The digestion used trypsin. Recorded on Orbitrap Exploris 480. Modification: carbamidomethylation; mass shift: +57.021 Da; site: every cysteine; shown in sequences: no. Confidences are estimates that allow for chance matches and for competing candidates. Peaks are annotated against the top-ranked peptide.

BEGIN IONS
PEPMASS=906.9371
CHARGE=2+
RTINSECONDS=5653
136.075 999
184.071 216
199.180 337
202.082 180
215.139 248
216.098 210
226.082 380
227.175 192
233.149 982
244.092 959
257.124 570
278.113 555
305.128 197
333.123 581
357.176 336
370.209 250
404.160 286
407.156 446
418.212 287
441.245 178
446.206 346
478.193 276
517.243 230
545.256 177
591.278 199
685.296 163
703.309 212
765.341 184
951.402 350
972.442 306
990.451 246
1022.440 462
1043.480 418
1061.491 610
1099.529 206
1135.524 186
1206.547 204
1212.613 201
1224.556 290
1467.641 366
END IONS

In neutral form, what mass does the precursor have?
It is 1811.860 Da, since (m/z − 1.00728) × 2 gives that value.

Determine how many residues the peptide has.
The peptide is 18 residues long.

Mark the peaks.
233.149: y2 +IT
202.082: b3 +GSG
333.123: b4 +M
446.206: b5 +I
517.243: b6 +A
703.309: b8 +GE
990.451: b11 +SSL
1061.491: b12 +A
1224.556: b13 +Y
1467.641: b15 +NE
215.139: y2-H2O
184.071: b3-H2O
685.296: b8-H2O
972.442: b11-H2O
1043.480: b12-H2O
1206.547: b13-H2O
305.128: a4
418.212: a5
199.180: int II-CO
216.098: int NE-CO
226.082: int NE-H2O
227.175: int II
244.092: int NE
278.113: int YN
357.176: int NEI
407.156: int YNE
478.193: int AYNE
136.075: imm Y

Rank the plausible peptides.
GSGMIAGESSLAYNEIIT (prob. 99%)